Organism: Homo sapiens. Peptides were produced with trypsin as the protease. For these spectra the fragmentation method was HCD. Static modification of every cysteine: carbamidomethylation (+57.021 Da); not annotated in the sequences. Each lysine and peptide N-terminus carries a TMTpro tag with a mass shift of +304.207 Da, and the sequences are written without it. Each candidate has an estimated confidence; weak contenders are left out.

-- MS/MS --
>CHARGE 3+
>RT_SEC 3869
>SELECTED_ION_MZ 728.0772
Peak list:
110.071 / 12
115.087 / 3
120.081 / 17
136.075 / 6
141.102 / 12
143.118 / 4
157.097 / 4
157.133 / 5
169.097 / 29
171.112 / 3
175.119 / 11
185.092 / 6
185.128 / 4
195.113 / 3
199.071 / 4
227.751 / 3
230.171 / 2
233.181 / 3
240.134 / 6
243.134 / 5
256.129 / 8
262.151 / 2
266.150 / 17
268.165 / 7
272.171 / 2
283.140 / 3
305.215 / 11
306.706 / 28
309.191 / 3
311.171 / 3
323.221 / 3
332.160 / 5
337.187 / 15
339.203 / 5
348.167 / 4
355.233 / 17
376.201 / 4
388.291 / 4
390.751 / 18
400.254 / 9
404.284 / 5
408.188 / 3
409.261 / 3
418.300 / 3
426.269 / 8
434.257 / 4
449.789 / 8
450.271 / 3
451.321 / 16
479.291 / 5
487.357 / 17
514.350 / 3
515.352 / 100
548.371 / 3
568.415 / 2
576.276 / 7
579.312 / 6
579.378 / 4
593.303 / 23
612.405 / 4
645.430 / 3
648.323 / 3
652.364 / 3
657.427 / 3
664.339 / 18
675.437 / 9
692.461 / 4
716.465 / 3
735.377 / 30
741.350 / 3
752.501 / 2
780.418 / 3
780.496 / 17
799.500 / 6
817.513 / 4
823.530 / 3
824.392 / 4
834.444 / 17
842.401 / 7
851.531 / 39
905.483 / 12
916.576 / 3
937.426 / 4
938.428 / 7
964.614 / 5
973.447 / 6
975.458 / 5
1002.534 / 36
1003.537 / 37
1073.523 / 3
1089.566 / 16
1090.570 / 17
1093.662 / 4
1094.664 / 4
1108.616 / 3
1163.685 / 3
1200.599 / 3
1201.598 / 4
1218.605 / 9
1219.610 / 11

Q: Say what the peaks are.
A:
ion	m/z
imm. Y	136.075
internal PA-28	141.102
internal AV-28	143.118
internal SP-28	157.097
internal AI-28	157.133
internal PA	169.097
internal AV	171.112
y1	175.119
internal SP	185.092
internal AI	185.128
internal PP	195.113
internal PAA	240.134
internal IE	243.134
internal SPA	256.129
y2	262.151
internal PPA	266.150
internal PAV	268.165
tag ion	305.215
internal AAPA	311.171
internal PAY	332.160
internal PPAA	337.187
internal PAVA	339.203
y3-17	408.188
internal PPAAI	450.271
a2	487.357
b2	515.352
y5-17	576.276
internal PPAAIE	579.312
y5	593.303
b3	612.405
y6	664.339
y7	735.377
a5	752.501
b5	780.496
a6	823.530
y8	834.444
b6	851.531
y9	905.483
b7	964.614
y10	1002.534
y10 13C	1003.537
y11	1089.566
y11 13C	1090.570
b8	1093.662
b8 13C	1094.664
y12-18	1200.599
y12-18 13C	1201.598
y12	1218.605
y12 13C	1219.610

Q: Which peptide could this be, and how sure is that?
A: PLPPAAIESPAVAAPAYSR (prob. 99%)

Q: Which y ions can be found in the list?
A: y1, y2, y5, y6, y7, y8, y9, y10, y11 and y12.

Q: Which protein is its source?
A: Heat shock protein beta-1 (HSPB1, P04792), residues 57 to 75.

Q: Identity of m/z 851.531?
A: The peak at m/z 851.531 is assigned to b6, which represents the first 6 residues (PLPPAA), charge 1+.